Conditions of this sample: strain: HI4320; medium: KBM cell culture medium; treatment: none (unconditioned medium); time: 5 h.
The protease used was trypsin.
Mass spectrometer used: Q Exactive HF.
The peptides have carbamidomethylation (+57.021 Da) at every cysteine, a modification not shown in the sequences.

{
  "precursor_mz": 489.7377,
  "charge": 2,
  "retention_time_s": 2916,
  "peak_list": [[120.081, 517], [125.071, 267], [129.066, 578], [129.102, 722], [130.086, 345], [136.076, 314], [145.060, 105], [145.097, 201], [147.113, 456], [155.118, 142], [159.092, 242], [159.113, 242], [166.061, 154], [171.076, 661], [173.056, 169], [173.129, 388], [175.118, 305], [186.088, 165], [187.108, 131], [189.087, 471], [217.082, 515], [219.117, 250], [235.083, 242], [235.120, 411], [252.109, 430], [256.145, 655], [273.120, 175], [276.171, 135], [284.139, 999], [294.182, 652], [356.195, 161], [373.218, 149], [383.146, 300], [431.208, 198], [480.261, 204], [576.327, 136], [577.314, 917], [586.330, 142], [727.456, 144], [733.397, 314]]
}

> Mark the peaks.
147.113 is y1; 294.182 is y2; 480.261 is y3; 577.314 is y4; 217.082 is b2; 129.102 is y1-H2O; 130.086 is y1-NH3; 276.171 is y2-H2O; 189.087 is a2; 431.208 is int(PWF); 120.081 is imm F; 159.092 is imm W

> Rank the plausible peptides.
TDGQPWFK
How sure: firm, 99%

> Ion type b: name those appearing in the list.
b2.